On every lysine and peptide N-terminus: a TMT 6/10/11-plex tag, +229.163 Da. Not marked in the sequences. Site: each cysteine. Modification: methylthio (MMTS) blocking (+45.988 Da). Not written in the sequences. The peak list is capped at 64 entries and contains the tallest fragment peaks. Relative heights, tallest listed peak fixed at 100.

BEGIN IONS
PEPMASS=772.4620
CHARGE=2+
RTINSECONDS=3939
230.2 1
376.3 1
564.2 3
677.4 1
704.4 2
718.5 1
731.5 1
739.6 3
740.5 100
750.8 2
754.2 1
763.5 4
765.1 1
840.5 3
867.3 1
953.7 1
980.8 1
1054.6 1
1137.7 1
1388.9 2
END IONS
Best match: LM(ox)TIYLSTK, 0.90
Modifications: oxidation on M2 | Elemental formula: C65[13C]8H124N12[15N]2O19S | Theoretical neutral mass: 1542.9097 Da | Explained intensity: 10% | Bond coverage: 3 of 8 | Protein match: Ubiquitin conjugation factor E4 A (UBE4A, Q14139) | Location: 564-572 | Observed mass: 1542.909 Da | Order not fixed by the main ion series: L1-I4, Y5-L6, S7-T8
Interpreted peaks:
376.3: y1
564.2: y3
840.5: y5
704.4: b4
763.5: precursor-H2O 2+

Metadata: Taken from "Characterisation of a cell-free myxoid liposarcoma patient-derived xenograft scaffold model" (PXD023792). Origin (species): Homo sapiens. The study builds a cell-free 3D model of myxoid liposarcoma by decellularising patient-derived xenograft tumours grown in nude mice. Mass spectrometry characterised the protein composition of the scaffolds (four replicates), which were then repopulated with sarcoma cells with or without FUS::DDIT3 expression and studied by RNA sequencing. Decellularised scaffolds were homogenised, lysed in SDS/TEAB, reduced, alkylated (MMTS) and trypsin-digested by FASP, then TMT-labelled and analysed by LC-MS/MS on an Orbitrap Fusion. Recorded for this sample: material: decellularised tumour scaffold; clinical group: myxoid liposarcoma. The digesting enzyme was trypsin. Run on Orbitrap Fusion, fragmented with CID. Expect fragment mass errors of up to 0.5 m/z.